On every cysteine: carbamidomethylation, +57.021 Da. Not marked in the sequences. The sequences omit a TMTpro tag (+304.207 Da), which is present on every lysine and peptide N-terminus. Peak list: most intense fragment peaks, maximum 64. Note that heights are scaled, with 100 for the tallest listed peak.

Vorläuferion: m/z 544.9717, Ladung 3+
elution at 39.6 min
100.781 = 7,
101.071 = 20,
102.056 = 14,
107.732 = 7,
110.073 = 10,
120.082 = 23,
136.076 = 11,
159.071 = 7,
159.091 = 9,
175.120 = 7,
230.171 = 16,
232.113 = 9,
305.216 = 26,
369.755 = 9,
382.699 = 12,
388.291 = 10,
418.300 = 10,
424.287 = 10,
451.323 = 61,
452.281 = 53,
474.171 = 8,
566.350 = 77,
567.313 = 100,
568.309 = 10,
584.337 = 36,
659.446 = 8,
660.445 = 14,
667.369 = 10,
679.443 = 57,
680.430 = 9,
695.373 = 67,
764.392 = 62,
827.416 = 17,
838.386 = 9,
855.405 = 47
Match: FDQCVLDK (confident, 99%)
Mods: only the fixed ones | Molecular formula: C60[13C]14H119N13[15N]4O21S | Share of listed intensity explained: 56% | Backbone bonds with an ion: 6 of 7 | Protein match: NADH dehydrogenase [ubiquinone] 1 alpha subcomplex subunit 8 (Ndufa8, Q9DCJ5) | Protein positions: 107-114 | Taxon: Mus musculus | Measured neutral mass: 1631.893 Da | Residues the ladder does not order: V5-L6
Marked peaks:
100.781 = 7 [?],
101.071 = 20 [Q immonium],
102.056 = 14 [?],
107.732 = 7 [?],
110.073 = 10 [?],
120.082 = 23 [F immonium],
136.076 = 11 [?],
159.071 = 7 [?],
159.091 = 9 [?],
175.120 = 7 [?],
230.171 = 16 [?],
232.113 = 9 [?],
305.216 = 26 [cleaved tag],
369.755 = 9 [?],
382.699 = 12 [?],
388.291 = 10 [?],
418.300 = 10 [?],
424.287 = 10 [a1+],
451.323 = 61 [y1+],
452.281 = 53 [b1+],
474.171 = 8 [?],
566.350 = 77 [y2+],
567.313 = 100 [b2+],
568.309 = 10 [?],
584.337 = 36 [?],
659.446 = 8 [?],
660.445 = 14 [?],
667.369 = 10 [?],
679.443 = 57 [?],
680.430 = 9 [?],
695.373 = 67 [b3+],
764.392 = 62 [?],
827.416 = 17 [?],
838.386 = 9 [?],
855.405 = 47 [b4+]

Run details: Material from Mus musculus was analysed. Experimental condition: material: medial prefrontal cortex. Proteins were proteolysed with trypsin. Analysis was carried out on Orbitrap Fusion Lumos.